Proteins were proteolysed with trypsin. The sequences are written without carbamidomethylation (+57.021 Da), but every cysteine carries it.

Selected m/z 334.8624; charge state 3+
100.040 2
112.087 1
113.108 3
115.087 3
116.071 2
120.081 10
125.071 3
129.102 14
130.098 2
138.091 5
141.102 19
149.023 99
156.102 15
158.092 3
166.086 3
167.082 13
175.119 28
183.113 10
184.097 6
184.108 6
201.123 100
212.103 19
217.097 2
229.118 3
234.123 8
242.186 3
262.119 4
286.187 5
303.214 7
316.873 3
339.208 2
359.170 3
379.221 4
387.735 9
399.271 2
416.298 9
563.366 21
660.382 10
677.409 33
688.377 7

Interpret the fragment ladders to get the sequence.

A neutral mass of 1001.565 Da follows from the precursor at m/z 334.8624 with charge 3+.

The y series is read from the C-terminus and starts from water plus a proton (19.018):
y1 175.119: +156.101 = R
y2 303.214: +128.095 = K
y3 416.298: +113.084 = L/I
y4 563.366: +147.068 = F
y5 677.409: +114.043 = N
MH+ exceeds the last y ion by 325.16, corresponding to an unread stretch

These singly charged ions give only part of the sequence: [325.16]NFLKR. Mass does not tell L from I, so L stands for either.

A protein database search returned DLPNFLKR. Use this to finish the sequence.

DLP weighs 325.164, for the gap of 325.16.
Calculated mass 1001.566 Da; observed 1001.565 Da.

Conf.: high, 99%
Fragment ions:
y1	175.119
y2	303.214
y3	416.298
y4	563.366
y5	677.409
y5²⁺	339.208
y6²⁺	387.735
b2	229.118
y1-NH3	158.092
y2-NH3	286.187
y3-NH3	399.271
y5-NH3	660.382
y6-NH3²⁺	379.221
a2	201.123
internal-PN-CO	184.108
internal-PN	212.103
internal-NF-CO	234.123
internal-LK	242.186
internal-NF	262.119
internal-PNF	359.170
Imm-R-NH3	112.087
Imm-F	120.081